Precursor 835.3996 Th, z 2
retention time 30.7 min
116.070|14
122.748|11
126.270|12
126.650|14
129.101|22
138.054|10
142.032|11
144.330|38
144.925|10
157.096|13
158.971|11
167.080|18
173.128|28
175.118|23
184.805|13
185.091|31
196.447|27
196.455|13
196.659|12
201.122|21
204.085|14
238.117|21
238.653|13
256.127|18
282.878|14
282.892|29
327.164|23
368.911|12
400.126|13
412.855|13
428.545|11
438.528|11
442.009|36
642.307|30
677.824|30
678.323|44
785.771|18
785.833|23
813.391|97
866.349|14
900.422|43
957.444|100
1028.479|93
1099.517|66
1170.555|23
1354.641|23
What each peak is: 157.096 = int(PS-CO); 167.080 = int(PS-H2O); 173.128 = a2; 175.118 = y1; 185.091 = int(PS); 201.122 = b2; 238.117 = int(PSA-H2O); 256.127 = int(PSA); 327.164 = int(PSAA); 642.307 = b7; 677.824 = y14++; 678.323 = y14++ M+1; 813.391 = y7; 900.422 = y8; 957.444 = y9; 1028.479 = y10; 1099.517 = y11; 1170.555 = y12; 1354.641 = y14
Suggested sequence: SLDPSAAAGSPGQNQNR (prob. 99%)
Backbone bonds with an ion: 9 of 16 | Protein match: Coiled-coil domain containing 88A (CCDC88A, A0A671XZU5) | Position in protein: 1680-1696

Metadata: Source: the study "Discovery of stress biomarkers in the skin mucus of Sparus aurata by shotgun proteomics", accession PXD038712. Organism(s): Sparus aurata. Sample conditions: material: skin mucus; treatment: hypoxia. The enzyme used for digestion was trypsin. Instrument used: Q Exactive.